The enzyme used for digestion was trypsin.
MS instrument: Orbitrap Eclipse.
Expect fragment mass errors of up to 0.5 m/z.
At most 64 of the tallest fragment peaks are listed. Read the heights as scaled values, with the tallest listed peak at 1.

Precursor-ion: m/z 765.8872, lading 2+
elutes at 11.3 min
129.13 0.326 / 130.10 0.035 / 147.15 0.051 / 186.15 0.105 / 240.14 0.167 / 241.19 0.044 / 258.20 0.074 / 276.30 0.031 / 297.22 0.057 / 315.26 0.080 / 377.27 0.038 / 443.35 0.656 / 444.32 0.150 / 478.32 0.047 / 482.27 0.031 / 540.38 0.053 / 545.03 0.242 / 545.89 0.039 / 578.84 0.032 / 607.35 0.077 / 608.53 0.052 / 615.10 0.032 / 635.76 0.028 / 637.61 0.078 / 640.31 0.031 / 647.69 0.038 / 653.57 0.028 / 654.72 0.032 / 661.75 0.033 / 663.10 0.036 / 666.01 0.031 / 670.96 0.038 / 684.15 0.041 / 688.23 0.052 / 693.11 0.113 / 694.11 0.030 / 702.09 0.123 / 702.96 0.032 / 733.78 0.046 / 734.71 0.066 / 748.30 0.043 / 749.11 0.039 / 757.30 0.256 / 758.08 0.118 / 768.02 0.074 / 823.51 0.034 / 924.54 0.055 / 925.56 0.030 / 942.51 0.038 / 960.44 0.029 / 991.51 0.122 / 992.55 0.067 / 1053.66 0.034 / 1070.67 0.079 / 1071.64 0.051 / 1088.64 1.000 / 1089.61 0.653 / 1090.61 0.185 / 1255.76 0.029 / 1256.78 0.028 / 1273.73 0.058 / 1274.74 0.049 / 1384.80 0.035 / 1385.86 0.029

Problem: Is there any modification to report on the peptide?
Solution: None.

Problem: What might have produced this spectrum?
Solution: KEGKPPATDETTEK [secure]

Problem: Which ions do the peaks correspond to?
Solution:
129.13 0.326 y1-H2O / 130.10 0.035 unknown / 147.15 0.051 y1 / 186.15 0.105 unknown / 240.14 0.167 b2-H2O / 241.19 0.044 unknown / 258.20 0.074 unknown / 276.30 0.031 y2 / 297.22 0.057 b3-H2O / 315.26 0.080 b3 / 377.27 0.038 y3 / 443.35 0.656 b4 / 444.32 0.150 b4 M+1 / 478.32 0.047 y4 / 482.27 0.031 unknown / 540.38 0.053 b5 / 545.03 0.242 y10^2 / 545.89 0.039 unknown / 578.84 0.032 unknown / 607.35 0.077 y5 / 608.53 0.052 unknown / 615.10 0.032 unknown / 635.76 0.028 unknown / 637.61 0.078 unknown / 640.31 0.031 unknown / 647.69 0.038 unknown / 653.57 0.028 unknown / 654.72 0.032 unknown / 661.75 0.033 unknown / 663.10 0.036 unknown / 666.01 0.031 unknown / 670.96 0.038 unknown / 684.15 0.041 unknown / 688.23 0.052 unknown / 693.11 0.113 b13^2 or y13-H2O^2 / 694.11 0.030 unknown / 702.09 0.123 y13^2 / 702.96 0.032 unknown / 733.78 0.046 unknown / 734.71 0.066 unknown / 748.30 0.043 unknown / 749.11 0.039 unknown / 757.30 0.256 prec-H2O^2 / 758.08 0.118 unknown / 768.02 0.074 unknown / 823.51 0.034 y7 / 924.54 0.055 b9 / 925.56 0.030 b9 M+1 / 942.51 0.038 unknown / 960.44 0.029 unknown / 991.51 0.122 y9 / 992.55 0.067 y9 M+1 / 1053.66 0.034 b10 / 1070.67 0.079 y10-H2O / 1071.64 0.051 unknown / 1088.64 1.000 y10 / 1089.61 0.653 y10 M+1 / 1090.61 0.185 unknown / 1255.76 0.029 unknown / 1256.78 0.028 unknown / 1273.73 0.058 y12 / 1274.74 0.049 y12 M+1 / 1384.80 0.035 unknown / 1385.86 0.029 unknown

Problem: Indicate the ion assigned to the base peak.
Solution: The peak at m/z 1088.64 is y10: the last 10 residues (PPATDETTEK), charge 1+.

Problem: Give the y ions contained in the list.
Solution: y1, y2, y3, y4, y5, y7, y9, y10, y12 and y13.

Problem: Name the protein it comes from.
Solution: Uncharacterized protein (TGME49_234270, S8GEH3), residues 1844 to 1857.